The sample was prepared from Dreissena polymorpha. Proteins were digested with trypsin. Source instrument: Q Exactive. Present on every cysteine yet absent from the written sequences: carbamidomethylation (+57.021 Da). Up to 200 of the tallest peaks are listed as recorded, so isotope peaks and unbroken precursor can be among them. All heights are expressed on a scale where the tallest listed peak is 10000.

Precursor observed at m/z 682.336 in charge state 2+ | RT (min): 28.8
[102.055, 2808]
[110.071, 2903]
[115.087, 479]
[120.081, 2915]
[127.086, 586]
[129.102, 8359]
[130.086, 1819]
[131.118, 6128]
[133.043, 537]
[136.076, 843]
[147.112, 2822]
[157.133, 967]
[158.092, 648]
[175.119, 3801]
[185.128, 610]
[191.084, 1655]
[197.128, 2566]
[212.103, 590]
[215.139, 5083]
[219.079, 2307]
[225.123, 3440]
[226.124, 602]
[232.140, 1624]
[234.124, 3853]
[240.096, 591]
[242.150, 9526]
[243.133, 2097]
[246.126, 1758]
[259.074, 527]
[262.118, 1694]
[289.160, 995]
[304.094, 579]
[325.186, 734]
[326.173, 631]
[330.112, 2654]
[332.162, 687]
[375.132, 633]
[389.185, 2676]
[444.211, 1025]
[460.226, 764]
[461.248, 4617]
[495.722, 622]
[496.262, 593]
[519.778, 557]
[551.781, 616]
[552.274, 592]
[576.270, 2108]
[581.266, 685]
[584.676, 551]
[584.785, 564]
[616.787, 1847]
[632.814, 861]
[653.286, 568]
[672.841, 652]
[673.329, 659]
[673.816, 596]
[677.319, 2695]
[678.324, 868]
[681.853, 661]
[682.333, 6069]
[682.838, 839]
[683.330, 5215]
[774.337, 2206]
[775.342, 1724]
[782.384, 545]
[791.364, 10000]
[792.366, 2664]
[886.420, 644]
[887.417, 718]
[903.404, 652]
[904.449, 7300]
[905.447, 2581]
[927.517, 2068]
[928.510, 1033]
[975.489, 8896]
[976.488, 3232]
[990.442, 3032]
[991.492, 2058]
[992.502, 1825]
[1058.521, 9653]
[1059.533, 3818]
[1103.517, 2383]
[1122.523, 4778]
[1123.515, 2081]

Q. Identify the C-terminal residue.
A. Residue: arginine (R).

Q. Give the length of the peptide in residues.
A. Number of residues: 12.

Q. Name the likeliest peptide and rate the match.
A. LQM(ox)ALNTDQTGR - firm

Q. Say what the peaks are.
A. {"157.13": "internal AL-CO", "158.09": "y1-NH3", "175.12": "y1", "185.13": "internal AL", "191.08": "internal M(ox)A-CO", "219.08": "internal M(ox)A", "225.12": "b2-NH3", "226.12": "b2-NH3 isotope", "232.14": "y2", "242.15": "b2", "325.19": "b3-CH4SO", "332.16": "internal M(ox)AL", "389.19": "b3", "444.21": "y8-NH3++", "460.23": "b4", "461.25": "y4", "576.27": "y5", "616.79": "y11-H2O++", "673.33": "p-H2O++", "673.82": "p-NH3++", "677.32": "y6", "678.32": "y6 isotope", "682.33": "p++", "682.84": "p++ isotope", "774.34": "y7-NH3", "791.36": "y7", "792.37": "y7 isotope", "887.42": "y8-NH3", "904.45": "y8", "905.45": "y8 isotope", "975.49": "y9", "976.49": "y9 isotope", "1058.52": "y10-CH4SO", "1059.53": "y10-CH4SO isotope", "1122.52": "y10"}
Probable second peptide in the scan: NFISQGHYENR [z=2] - b2 262.12, y2 289.16, y4 581.27, y6 775.34, y7 903.40, y8 990.44, y9 1103.52